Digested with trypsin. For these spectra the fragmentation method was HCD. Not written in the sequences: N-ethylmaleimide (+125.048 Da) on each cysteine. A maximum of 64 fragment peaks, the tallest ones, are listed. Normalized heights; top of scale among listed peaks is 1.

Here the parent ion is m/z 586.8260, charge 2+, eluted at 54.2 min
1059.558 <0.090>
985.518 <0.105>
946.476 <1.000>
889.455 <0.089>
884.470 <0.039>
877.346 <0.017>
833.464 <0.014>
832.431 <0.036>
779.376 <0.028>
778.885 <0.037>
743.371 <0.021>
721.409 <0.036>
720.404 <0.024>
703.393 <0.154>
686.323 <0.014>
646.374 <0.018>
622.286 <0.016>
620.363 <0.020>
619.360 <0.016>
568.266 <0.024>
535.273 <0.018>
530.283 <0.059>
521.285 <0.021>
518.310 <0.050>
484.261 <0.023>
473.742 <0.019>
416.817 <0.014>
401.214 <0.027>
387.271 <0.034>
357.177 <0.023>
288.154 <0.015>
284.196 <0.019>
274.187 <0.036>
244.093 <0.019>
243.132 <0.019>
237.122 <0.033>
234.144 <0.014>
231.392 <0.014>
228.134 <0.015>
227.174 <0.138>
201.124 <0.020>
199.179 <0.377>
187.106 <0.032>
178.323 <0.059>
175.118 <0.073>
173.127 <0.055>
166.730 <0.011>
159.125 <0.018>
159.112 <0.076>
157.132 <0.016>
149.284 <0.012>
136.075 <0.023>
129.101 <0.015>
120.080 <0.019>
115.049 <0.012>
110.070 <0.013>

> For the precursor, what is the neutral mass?
1171.637 Da, found by subtracting 1.00728 from the m/z and multiplying the difference by 2.

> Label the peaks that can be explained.
175.118 y_1 +R
274.187 y_2 +V
387.271 y_3 +L
518.310 y_4 +M
646.374 y_5 +Q
703.393 y_6 +G
832.431 y_7 +E
889.455 y_8 +G
946.476 y_9 +G
473.742 y_9^2+
1059.558 y_10 +L
530.283 y_10^2+
227.174 b_2 +LL
284.196 b_3 +G
521.285 y_10-18^2+
199.179 a_2
115.049 int GG
228.134 int LGG
244.093 int GGE
357.177 int LGGE

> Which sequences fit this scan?
LLGGEGQMLVR
Chance of being right: 0.99